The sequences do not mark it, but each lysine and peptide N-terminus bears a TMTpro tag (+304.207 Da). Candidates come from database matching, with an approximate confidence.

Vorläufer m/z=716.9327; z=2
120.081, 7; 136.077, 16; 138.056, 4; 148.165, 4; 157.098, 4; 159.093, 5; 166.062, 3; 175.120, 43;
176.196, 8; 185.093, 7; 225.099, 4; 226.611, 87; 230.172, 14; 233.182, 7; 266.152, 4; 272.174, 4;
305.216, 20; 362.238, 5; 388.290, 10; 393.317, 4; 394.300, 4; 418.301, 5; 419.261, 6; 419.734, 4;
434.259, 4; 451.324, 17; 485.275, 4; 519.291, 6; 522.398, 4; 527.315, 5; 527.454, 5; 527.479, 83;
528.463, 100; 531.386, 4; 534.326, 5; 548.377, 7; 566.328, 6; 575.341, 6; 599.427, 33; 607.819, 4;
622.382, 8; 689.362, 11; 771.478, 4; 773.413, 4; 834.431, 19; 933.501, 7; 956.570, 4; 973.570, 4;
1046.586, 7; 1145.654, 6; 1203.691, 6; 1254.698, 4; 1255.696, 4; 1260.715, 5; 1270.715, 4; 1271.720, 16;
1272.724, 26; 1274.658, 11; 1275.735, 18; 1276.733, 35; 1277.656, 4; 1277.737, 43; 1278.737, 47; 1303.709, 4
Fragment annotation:
ion	m/z
y1 +R	175.120
y5	599.427
y7 +GD	771.478
b1 +G	362.238
b3 +AT	534.326
b6 +QGD	834.431
b7 +V	933.501
b8 +L	1046.586
b9 +V	1145.654
y10-18^2	527.315
intact tag	305.216
Proposed peptide: GATQGDVLVLR [high, 99%]
Elemental formula: C56[13C]7H110N16[15N]2O19
Intensity explained: 18%
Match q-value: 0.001
Source protein: ATP-binding cassette sub-family A member 7 (Abca7, Q91V24)
Position in protein: 1800-1810
Taxon: Mus musculus
Order not shown by the fragments: A2-T3, G5-D6

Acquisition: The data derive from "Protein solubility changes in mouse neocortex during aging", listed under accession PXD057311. The sample derives from Mus musculus. Sample conditions: run type: fraction series; material: neocortex; fraction: basic pH fraction 64. The digesting enzyme was trypsin. Instrument: Orbitrap Exploris 480; fragmentation: HCD.